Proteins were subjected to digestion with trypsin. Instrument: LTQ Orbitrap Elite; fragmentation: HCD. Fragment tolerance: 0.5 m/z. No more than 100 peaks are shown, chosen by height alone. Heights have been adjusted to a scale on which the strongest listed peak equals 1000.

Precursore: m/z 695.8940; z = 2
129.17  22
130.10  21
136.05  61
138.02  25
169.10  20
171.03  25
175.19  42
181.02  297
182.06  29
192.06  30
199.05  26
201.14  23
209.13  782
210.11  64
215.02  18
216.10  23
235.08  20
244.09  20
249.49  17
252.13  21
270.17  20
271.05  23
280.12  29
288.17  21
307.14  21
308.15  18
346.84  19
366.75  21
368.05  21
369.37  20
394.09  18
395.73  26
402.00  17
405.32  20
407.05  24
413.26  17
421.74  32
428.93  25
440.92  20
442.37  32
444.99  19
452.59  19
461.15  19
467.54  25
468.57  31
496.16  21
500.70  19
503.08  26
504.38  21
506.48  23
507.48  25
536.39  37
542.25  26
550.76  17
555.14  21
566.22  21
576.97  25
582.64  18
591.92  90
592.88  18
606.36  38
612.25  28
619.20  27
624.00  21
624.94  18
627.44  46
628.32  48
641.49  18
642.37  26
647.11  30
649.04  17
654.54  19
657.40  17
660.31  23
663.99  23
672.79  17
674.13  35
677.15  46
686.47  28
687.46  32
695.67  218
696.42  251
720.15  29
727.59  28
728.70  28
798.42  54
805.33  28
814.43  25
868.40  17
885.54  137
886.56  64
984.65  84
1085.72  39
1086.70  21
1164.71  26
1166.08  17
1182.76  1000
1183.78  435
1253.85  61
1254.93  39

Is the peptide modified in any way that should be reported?
No modification to report.

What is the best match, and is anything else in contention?
HAPTVSAVSVGPLR
Confidence in the match: almost certain
Other contenders: none

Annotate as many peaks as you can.
y_1 = 175.19 | y_4 = 442.37 | y_7 = 727.59 | y_9 = 885.54 | y_10 = 984.65 | y_12 = 1182.76 | y_12++ = 591.92 | y_13 = 1253.85 | y_13++ = 627.44 | b_2 = 209.13 | b_5 = 506.48 | y_12-H2O = 1164.71 | a_2 = 181.02 | y_9 M+1 = 886.56 | y_12 M+1 = 1183.78 | y_13 M+1 = 1254.93